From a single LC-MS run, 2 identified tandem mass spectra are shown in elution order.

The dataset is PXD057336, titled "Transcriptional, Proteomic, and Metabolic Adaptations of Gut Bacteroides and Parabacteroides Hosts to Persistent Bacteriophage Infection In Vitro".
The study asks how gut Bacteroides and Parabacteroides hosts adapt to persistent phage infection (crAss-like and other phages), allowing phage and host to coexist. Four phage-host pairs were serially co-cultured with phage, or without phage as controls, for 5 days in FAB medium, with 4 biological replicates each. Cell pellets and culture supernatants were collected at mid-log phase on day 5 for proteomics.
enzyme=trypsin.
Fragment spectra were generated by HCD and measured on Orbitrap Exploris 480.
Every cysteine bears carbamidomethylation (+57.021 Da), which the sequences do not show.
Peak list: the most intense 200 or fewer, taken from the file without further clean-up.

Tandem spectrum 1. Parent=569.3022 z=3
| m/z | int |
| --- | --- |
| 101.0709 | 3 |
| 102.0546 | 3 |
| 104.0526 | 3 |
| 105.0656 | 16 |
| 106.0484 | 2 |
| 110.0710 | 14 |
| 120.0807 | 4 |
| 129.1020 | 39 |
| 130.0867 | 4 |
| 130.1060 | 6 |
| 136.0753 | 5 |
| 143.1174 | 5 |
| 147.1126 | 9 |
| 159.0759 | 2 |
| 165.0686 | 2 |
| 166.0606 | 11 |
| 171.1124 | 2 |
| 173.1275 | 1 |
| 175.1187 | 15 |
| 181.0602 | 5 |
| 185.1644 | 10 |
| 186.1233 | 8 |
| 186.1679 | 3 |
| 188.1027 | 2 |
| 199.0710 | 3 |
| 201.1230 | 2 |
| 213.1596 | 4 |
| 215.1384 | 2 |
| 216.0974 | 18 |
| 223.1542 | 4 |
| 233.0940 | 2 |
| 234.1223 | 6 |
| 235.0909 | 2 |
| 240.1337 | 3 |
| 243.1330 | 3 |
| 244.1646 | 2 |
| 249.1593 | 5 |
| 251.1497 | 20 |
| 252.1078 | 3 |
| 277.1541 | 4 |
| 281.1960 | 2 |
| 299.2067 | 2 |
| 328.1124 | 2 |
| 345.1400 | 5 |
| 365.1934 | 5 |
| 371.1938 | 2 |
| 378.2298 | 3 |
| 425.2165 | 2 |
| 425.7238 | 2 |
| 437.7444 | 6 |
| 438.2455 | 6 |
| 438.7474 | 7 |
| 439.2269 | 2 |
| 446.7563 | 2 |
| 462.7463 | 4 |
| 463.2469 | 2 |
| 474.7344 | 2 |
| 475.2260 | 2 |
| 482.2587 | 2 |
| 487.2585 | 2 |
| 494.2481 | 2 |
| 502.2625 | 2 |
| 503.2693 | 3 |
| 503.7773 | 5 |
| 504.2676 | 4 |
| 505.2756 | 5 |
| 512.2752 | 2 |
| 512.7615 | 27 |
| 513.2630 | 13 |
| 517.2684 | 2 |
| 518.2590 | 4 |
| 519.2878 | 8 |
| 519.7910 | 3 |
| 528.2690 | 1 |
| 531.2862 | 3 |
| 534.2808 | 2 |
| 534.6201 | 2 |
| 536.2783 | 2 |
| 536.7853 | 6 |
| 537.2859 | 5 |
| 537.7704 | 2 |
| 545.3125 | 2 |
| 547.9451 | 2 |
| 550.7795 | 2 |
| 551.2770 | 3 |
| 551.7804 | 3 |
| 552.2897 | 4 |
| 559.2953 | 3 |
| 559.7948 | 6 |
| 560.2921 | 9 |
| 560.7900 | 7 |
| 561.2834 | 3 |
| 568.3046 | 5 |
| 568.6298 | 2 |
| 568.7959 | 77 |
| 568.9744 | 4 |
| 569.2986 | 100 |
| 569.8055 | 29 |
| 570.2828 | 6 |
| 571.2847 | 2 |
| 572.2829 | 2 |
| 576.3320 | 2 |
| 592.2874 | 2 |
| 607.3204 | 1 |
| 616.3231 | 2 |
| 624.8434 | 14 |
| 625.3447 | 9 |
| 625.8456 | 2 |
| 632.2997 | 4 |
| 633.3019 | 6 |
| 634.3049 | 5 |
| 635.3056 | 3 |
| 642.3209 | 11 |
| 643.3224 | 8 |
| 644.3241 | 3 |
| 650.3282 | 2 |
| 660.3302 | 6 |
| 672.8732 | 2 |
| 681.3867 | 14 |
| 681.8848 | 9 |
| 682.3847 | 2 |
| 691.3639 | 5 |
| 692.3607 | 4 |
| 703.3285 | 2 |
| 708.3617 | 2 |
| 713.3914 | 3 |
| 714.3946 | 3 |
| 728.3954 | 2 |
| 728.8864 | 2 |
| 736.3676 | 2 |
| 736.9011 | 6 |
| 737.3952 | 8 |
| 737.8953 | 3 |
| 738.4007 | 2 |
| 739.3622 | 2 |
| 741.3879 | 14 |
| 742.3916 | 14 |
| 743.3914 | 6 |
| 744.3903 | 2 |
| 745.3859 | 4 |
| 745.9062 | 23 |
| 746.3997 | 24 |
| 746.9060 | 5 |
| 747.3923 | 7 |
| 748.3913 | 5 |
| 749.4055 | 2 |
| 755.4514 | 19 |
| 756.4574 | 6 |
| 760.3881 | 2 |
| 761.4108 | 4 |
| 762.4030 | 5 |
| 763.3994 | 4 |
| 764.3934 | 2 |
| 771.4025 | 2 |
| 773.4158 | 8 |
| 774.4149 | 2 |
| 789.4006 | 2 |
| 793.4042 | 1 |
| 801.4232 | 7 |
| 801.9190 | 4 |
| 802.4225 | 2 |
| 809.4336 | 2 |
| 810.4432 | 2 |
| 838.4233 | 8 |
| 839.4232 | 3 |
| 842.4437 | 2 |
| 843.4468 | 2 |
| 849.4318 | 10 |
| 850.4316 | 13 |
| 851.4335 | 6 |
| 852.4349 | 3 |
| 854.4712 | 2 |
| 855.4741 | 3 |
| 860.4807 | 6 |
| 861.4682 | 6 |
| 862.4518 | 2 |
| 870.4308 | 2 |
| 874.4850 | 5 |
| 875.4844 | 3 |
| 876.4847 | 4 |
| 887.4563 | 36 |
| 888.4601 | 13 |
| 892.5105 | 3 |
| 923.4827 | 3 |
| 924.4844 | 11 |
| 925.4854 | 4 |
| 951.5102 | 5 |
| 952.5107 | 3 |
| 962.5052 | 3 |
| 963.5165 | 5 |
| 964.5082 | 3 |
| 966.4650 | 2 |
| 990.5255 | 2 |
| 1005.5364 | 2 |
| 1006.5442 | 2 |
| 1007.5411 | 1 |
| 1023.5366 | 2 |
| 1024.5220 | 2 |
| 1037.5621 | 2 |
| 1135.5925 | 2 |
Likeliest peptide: SQELLENHPLNQKR (very high, 99%)
Mods: none
Formula: C72H120N24O24
Precursor error: -3.5 ppm
Measured neutral mass: 1704.885 Da
Labelled peaks:
y1+ +R: 175.12
y4+ +NQK: 545.31
y6+ +PL: 755.45
y6++: 378.23
y7+ +H: 892.51
y7++: 446.76
y8++ +N: 503.78
y9+ +E: 1135.59
y10++ +L: 624.84
y11++ +L: 681.39
y12++ +E: 745.91
b2+ +SQ: 216.10
b3+ +E: 345.14
y9-H2O++: 559.30
y11-NH3++: 672.87
y12-H2O++: 736.90
y12-NH3++: 737.40
y13-NH3++: 801.42
b2-NH3+: 199.07
b3-NH3+: 328.11
a2+: 188.10
QEL internal: 371.19
immonium Q: 101.07
immonium E: 102.05
immonium H: 110.07
y10++ isotope: 625.34
y10++ 2nd isotope: 625.85
y11++ isotope: 681.88
y11++ 2nd isotope: 682.38
y12-NH3++ isotope: 737.90
y12-NH3++ 2nd isotope: 738.40
y6+ isotope: 756.46
y13-NH3++ isotope: 801.92
y13-NH3++ 2nd isotope: 802.42
Likely also present: VRGEEAVISADDSKVK, 3+, precursor 568.30. Ions: y1+ 147.11, b5+ 571.28, y5+ 576.33, b6+ 642.32, y6+ 691.36, b7+ 741.39, y7+ 762.40, y8+ 849.43, b8+ 854.47

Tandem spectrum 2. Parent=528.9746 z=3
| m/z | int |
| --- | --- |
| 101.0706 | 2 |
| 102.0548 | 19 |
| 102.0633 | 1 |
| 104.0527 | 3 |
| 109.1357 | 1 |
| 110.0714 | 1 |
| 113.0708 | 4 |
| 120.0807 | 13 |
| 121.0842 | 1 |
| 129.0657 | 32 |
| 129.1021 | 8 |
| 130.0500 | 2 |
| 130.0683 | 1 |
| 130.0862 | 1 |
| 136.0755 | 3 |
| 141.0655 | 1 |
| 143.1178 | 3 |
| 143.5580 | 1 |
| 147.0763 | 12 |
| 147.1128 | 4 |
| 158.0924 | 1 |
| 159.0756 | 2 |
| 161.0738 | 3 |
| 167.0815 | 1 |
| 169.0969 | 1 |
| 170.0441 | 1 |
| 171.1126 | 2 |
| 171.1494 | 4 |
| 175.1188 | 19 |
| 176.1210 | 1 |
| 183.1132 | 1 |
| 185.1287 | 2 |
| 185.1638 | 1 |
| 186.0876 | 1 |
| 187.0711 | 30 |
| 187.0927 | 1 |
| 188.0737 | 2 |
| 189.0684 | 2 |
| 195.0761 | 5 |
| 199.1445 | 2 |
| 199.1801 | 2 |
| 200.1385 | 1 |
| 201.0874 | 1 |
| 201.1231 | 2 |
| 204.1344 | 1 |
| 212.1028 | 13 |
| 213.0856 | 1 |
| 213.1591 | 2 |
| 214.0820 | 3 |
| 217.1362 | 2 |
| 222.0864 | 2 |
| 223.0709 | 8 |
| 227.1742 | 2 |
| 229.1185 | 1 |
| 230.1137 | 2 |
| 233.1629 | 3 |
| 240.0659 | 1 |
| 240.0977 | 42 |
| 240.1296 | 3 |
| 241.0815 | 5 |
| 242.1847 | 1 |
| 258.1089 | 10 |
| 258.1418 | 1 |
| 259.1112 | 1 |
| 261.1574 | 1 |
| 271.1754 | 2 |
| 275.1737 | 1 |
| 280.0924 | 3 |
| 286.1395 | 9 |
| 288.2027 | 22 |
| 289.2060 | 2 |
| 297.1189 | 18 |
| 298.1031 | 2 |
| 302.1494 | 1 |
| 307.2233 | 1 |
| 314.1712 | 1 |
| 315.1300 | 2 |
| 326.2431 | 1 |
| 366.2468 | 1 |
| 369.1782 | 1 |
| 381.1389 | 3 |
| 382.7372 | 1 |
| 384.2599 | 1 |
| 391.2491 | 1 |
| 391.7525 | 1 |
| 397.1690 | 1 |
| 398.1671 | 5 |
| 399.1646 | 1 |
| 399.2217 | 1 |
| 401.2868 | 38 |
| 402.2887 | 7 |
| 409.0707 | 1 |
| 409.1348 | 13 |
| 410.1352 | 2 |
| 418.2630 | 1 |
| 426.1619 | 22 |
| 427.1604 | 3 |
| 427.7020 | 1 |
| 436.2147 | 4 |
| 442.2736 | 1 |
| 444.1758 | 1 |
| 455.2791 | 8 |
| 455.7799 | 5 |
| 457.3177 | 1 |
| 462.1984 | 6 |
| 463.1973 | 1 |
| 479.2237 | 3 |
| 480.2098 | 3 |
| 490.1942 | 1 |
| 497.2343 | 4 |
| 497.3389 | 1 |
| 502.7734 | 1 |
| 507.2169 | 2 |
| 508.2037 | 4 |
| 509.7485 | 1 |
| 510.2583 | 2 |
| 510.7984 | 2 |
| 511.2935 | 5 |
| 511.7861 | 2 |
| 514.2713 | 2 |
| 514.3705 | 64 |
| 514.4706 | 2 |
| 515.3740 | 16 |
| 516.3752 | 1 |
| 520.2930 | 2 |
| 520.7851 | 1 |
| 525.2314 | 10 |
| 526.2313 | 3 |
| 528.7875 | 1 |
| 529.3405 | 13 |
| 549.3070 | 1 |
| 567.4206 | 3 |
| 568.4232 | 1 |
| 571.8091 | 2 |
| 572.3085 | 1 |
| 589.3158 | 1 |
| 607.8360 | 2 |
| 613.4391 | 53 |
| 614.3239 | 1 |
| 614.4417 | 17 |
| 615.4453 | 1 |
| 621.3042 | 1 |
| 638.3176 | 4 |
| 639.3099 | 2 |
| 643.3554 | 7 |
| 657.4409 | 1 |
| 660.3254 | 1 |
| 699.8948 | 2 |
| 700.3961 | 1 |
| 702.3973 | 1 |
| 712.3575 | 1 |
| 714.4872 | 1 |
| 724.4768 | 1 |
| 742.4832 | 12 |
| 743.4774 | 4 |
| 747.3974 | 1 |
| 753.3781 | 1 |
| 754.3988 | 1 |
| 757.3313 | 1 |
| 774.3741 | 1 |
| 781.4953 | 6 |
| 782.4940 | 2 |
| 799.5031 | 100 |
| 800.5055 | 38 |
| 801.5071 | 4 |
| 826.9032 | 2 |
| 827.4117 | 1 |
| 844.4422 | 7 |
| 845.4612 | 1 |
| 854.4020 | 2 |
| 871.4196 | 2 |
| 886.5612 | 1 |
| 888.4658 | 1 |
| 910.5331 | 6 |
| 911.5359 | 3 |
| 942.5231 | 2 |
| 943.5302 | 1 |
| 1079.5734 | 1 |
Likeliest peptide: KLVLLFPNQEQAGK (high, 90%)
Mods: none
Formula: C73H121N19O20
Precursor error: -1.0 ppm
Measured neutral mass: 1583.902 Da
Labelled peaks:
y1+ +K: 147.11
y2+ +G: 204.13
y6+: 660.33
y7+ +N: 774.37
y8+ +P: 871.42
y8++: 436.21
y9++ +F: 509.75
b2+ +KL: 242.18
b5+ +VLL: 567.42
b6+ +F: 714.49
y1-H2O+: 129.10
y1-NH3+: 130.09
y3-NH3+: 258.14
y8-NH3+: 854.40
y8-NH3++: 427.70
y11-NH3++: 614.32
immonium Q: 101.07
immonium E: 102.05
immonium F: 120.08
immonium F isotope: 121.08
b5+ isotope: 568.42
Likely also present: EQGEVLLLR, 2+, precursor 528.81. Ions: y1+ 175.12, b2+ 258.11, y2+ 288.20, b3+ 315.13, y3+ 401.29, y4+ 514.37, y5+ 613.44, y6+ 742.48, y7+ 799.50